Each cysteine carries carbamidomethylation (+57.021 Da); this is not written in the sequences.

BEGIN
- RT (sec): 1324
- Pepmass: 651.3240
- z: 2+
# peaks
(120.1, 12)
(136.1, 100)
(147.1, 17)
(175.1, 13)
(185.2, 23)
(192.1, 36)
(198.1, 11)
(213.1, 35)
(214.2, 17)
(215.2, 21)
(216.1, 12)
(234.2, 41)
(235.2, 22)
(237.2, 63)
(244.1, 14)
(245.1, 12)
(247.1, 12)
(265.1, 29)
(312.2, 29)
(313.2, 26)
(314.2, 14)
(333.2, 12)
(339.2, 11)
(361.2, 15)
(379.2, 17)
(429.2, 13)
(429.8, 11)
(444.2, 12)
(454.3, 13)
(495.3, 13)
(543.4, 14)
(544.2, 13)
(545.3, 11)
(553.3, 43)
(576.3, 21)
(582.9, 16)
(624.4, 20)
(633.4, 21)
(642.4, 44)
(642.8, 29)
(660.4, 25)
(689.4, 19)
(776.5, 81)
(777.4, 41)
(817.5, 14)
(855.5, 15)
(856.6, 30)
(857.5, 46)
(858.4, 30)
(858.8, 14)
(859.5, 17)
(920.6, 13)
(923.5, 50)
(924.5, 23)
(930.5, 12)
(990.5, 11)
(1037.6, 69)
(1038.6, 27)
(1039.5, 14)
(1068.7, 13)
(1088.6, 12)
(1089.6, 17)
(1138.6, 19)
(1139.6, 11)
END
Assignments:
120.1 → imm. F
147.1 → y_1
234.2 → y_2
237.2 → a_2
247.1 → b_2-H2O
265.1 → b_2
333.2 → y_3
361.2 → b_3-H2O
379.2 → b_3
576.3 → y_5
642.4 → precursor-H2O^2
689.4 → y_6
776.5 → y_7
777.4 → y_7 13C
923.5 → y_8
924.5 → y_8 13C
1037.6 → y_9
1038.6 → y_9 13C
1068.7 → b_9
1138.6 → y_10
1139.6 → y_10 13C
Plausible peptides:
* YTNFSLNEVSK - confident
Calculated mass: 1300.6299 Da; Cleavages seen: 9 of 10; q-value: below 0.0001; Protein: DNA polymerase (Nmar_0948, A9A2D3); Species: Nitrosopumilus maritimus; Order not fixed by the main ion series: N7-E8

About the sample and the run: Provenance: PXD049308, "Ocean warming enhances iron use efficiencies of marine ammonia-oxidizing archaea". Sample from Nitrosopumilus maritimus SCM1. Sample details: strain: SCM1; material: whole cells; medium: trace metal clean medium with 1 mM ammonia. Enzymatic digestion was performed using trypsin. Measurements were performed with Orbitrap Fusion as the instrument. MS2 resolution: low (0.5 m/z tolerance).